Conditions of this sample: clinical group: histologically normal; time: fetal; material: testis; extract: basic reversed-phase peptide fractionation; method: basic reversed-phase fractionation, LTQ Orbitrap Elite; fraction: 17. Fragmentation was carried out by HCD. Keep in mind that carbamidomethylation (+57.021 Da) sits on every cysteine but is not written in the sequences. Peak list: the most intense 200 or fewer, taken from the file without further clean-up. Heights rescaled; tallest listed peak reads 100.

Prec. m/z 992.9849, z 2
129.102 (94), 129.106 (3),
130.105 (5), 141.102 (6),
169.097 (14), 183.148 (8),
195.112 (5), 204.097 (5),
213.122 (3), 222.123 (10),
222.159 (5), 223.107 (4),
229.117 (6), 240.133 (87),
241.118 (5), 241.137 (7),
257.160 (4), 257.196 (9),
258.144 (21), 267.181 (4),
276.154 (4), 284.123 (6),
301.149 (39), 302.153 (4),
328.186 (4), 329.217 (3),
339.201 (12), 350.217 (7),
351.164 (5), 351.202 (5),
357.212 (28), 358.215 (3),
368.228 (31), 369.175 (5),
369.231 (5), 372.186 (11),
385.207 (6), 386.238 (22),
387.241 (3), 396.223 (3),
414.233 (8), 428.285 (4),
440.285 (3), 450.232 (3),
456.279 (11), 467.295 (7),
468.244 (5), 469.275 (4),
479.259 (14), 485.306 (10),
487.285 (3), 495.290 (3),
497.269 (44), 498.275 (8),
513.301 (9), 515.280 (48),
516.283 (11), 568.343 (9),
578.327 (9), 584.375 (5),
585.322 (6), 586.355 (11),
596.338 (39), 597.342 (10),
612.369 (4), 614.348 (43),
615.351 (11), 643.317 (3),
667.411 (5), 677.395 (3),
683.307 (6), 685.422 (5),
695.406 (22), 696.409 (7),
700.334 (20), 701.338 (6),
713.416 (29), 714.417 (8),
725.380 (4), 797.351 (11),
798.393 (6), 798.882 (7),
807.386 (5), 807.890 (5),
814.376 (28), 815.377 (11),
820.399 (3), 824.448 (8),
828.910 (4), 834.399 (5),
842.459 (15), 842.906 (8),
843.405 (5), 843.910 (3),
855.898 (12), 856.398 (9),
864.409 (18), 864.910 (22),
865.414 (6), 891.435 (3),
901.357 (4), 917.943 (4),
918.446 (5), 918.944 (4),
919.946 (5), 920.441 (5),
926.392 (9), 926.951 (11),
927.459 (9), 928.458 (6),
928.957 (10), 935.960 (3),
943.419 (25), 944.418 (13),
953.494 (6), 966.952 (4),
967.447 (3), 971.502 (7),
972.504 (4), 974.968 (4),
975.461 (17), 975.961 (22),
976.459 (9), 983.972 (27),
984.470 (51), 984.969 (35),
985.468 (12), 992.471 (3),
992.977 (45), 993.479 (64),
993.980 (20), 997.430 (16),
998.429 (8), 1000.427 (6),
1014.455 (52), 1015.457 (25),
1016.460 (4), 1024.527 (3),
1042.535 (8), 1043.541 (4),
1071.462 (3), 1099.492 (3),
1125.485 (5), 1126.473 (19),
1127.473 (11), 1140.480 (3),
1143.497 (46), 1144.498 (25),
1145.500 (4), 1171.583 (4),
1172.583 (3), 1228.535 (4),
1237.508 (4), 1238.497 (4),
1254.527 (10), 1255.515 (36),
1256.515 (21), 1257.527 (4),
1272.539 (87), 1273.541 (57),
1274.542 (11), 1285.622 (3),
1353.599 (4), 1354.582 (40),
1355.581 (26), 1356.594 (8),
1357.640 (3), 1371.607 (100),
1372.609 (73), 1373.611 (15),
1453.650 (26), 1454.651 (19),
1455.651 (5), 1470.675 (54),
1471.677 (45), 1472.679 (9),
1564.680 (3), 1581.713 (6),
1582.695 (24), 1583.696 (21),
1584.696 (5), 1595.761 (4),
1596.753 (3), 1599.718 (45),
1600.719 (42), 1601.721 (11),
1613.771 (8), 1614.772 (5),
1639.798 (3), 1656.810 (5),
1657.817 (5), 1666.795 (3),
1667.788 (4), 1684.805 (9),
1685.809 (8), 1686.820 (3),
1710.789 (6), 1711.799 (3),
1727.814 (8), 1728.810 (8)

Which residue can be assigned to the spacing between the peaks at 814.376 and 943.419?
Between the peaks lies a gap of 129.043, matching glutamate (E), for which the residue mass is 129.043.

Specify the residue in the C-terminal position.
It is asparagine (N).

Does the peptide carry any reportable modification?
No, there is none to report.

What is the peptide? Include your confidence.
  EKKEVVEEAENGRDAPAN, 0.99

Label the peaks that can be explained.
{"204.097": "y2", "301.149": "y3", "372.186": "y4", "643.317": "y6", "700.334": "y7", "814.376": "y8", "943.419": "y9", "1014.455": "y10", "1143.497": "y11", "1272.539": "y12", "1371.607": "y13", "1470.675": "y14", "1599.718": "y15", "1727.814": "y16", "864.409": "y16(2+)", "258.144": "b2", "386.238": "b3", "515.280": "b4", "614.348": "b5", "713.416": "b6", "842.459": "b7", "971.502": "b8", "1042.535": "b9", "1171.583": "b10", "1285.622": "b11", "1613.771": "b14", "807.386": "b14(2+)", "1684.805": "b15", "842.906": "b15(2+)", "891.435": "b16(2+)", "926.951": "b17(2+)", "284.123": "y3-17", "683.307": "y7-17", "797.351": "y8-17", "926.392": "y9-17", "997.430": "y10-17", "1125.485": "y11-18", "1126.473": "y11-17", "1254.527": "y12-18", "1255.515": "y12-17", "1353.599": "y13-18", "1354.582": "y13-17", "1453.650": "y14-17", "1581.713": "y15-18", "1582.695": "y15-17", "1710.789": "y16-17", "855.898": "y16-17(2+)", "919.946": "y17-17(2+)", "240.133": "b2-18", "241.118": "b2-17", "368.228": "b3-18", "497.269": "b4-18", "596.338": "b5-18", "695.406": "b6-18", "824.448": "b7-18", "953.494": "b8-18", "1024.527": "b9-18", "1595.761": "b14-18", "798.882": "b14-17(2+)", "1666.795": "b15-18", "1667.788": "b15-17", "834.399": "b15-17(2+)", "917.943": "b17-18(2+)", "918.446": "b17-17(2+)", "487.285": "a4", "586.355": "a5", "685.422": "a6", "1656.810": "a15", "983.972": "prec-18(2+)", "984.470": "prec-17(2+)", "992.977": "prec(2+)", "141.102": "int AP-28", "169.097": "int AP", "229.117": "int EV", "257.196": "int KK", "328.186": "int EVV", "339.201": "int KEV-18", "357.212": "int KEV", "456.279": "int KEVV", "485.306": "int KKEV", "241.137": "b2-18 iso1", "302.153": "y3 iso1", "358.215": "int KEV iso1", "369.231": "b3-18 iso1", "387.241": "b3 iso1", "498.275": "b4-18 iso1", "516.283": "b4 iso1", "597.342": "b5-18 iso1", "615.351": "b5 iso1", "696.409": "b6-18 iso1", "701.338": "y7 iso1", "714.417": "b6 iso1", "807.890": "b14(2+) iso1", "815.377": "y8 iso1", "843.405": "b15(2+) iso1", "843.910": "b15(2+) iso2", "856.398": "y16-17(2+) iso1", "864.910": "y16(2+) iso1", "865.414": "y16(2+) iso2", "918.944": "b17-17(2+) iso1", "920.441": "y17-17(2+) iso1", "927.459": "b17(2+) iso1", "944.418": "y9 iso1", "972.504": "b8 iso1", "984.969": "prec-17(2+) iso1", "985.468": "prec-17(2+) iso2", "993.479": "prec(2+) iso1", "993.980": "prec(2+) iso2", "998.429": "y10-17 iso1", "1015.457": "y10 iso1", "1016.460": "y10 iso2", "1043.541": "b9 iso1", "1127.473": "y11-17 iso1", "1144.498": "y11 iso1", "1145.500": "y11 iso2", "1172.583": "b10 iso1", "1256.515": "y12-17 iso1", "1257.527": "y12-17 iso2", "1273.541": "y12 iso1", "1274.542": "y12 iso2", "1355.581": "y13-17 iso1", "1356.594": "y13-17 iso2", "1372.609": "y13 iso1", "1373.611": "y13 iso2", "1454.651": "y14-17 iso1", "1455.651": "y14-17 iso2", "1471.677": "y14 iso1", "1472.679": "y14 iso2", "1583.696": "y15-17 iso1", "1584.696": "y15-17 iso2", "1596.753": "b14-18 iso1", "1600.719": "y15 iso1", "1601.721": "y15 iso2", "1614.772": "b14 iso1", "1657.817": "a15 iso1", "1685.809": "b15 iso1", "1686.820": "b15 iso2", "1711.799": "y16-17 iso1", "1728.810": "y16 iso1"}